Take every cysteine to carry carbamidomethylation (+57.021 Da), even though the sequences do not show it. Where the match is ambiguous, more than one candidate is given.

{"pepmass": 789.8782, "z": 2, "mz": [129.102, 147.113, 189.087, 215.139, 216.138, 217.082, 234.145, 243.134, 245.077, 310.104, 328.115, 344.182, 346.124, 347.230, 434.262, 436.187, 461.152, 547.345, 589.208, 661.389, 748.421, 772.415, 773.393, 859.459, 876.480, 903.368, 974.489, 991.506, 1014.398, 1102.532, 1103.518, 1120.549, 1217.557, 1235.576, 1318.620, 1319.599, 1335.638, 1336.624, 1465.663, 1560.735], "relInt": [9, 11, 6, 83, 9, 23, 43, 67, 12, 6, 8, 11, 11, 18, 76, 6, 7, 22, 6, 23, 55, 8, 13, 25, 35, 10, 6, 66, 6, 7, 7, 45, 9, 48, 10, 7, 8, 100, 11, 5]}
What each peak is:
- y1 +K, 147.11
- y2 +S, 234.15
- y3 +L, 347.23
- y4 +S, 434.26
- y5 +I, 547.35
- y6 +N, 661.39
- y7 +S, 748.42
- y8 +Q, 876.48
- y9 +D, 991.51
- y10 +E, 1120.55
- y11 +D, 1235.58
- y12 +T, 1336.62
- y13 +E, 1465.66
- b2 +LE, 243.13
- b3 +T, 344.18
- y1-H2O, 129.10
- y8-NH3, 859.46
- y9-NH3, 974.49
- y10-H2O, 1102.53
- y10-NH3, 1103.52
- y11-H2O, 1217.56
- y12-H2O, 1318.62
- y12-NH3, 1319.60
- b9-H2O, 1014.40
- a2, 215.14
- TD-CO internal, 189.09
- TD internal, 217.08
- DE internal, 245.08
- ETD-H2O internal, 328.12
- ETD internal, 346.12
- TDED internal, 461.15
Suggested sequence: LETDEDQSNISLSK
Confidence: confident, 99%
Chemical formula: C64H107N17O29
Calculated monoisotopic mass: 1577.7421 Da
Share of listed intensity explained: 93%
Bond coverage: 13 of 13
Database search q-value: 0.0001
Protein: U3 small nucleolar RNA-associated protein 4 homolog (LOC113501228, A0A7E5WD50)
Position in protein: 444-457
Taxon: Trichoplusia ni
Neutral mass: 1577.742 Da

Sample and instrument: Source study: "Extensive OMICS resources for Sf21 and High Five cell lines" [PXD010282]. The study covers Spodoptera frugiperda and Trichoplusia ni. The sample: strain: High Five; material: cells; extract: tryptic peptides, high pH reversed-phase prefractionated; method: MaxQuant Andromeda peak list, HCD FTMS. Digestion protease: trypsin. Charge deconvolution was applied to those fragments whose charge was readable.